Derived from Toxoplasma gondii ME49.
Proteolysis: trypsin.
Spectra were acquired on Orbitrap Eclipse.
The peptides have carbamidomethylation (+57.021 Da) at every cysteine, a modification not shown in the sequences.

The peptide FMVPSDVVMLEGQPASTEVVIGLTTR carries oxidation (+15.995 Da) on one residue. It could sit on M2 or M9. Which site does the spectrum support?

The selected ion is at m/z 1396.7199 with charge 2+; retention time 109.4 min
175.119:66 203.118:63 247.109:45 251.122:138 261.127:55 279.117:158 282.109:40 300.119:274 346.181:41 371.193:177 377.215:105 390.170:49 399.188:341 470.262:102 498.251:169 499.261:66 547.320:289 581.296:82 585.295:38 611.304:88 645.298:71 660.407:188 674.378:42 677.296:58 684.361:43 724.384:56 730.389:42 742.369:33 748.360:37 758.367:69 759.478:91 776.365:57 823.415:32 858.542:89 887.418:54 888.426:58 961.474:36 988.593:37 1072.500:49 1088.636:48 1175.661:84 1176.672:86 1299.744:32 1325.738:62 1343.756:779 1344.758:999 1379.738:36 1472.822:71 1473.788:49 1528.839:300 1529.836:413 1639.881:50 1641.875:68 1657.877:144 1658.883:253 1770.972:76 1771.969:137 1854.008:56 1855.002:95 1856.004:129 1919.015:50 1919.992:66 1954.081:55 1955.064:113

The modification resides on M9; written in full, FMVPSDVVM[+15.9949]LEGQPASTEVVIGLTTR. M9 accounts for b2+ at 279.117, b6+ at 677.296 and b7+ at 776.365, which M2 cannot do.

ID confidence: 0.99
What each peak is: 175.119: y1+ +R, 377.215: y3+ +TT, 547.320: y5+ +GL, 660.407: y6+ +I, 759.478: y7+ +V, 858.542: y8+ +V, 1088.636: y10+ +TE, 1175.661: y11+ +S, 1343.756: y13+ +PA, 1528.839: y15+ +GQ, 1657.877: y16+ +E, 1770.972: y17+ +L, 279.117: b2+ +FM, 677.296: b6+, 776.365: b7+ +V, 1325.738: y13-H2O+, 1639.881: y16-H2O+, 1854.008: y18-CH4SO+, 251.122: a2+, 282.109: internal-PSD-H2O, 300.119: internal-PSD, 346.181: internal-VVM[+15.9949], 390.170: internal-M[+15.9949]LE, 399.188: internal-VPSD, 1176.672: y11+ M+1, 1344.758: y13+ M+1, 1529.836: y15+ M+1, 1658.883: y16+ M+1, 1771.969: y17+ M+1, 1855.002: y18-CH4SO+ M+1, 1856.004: y18-CH4SO+ M+2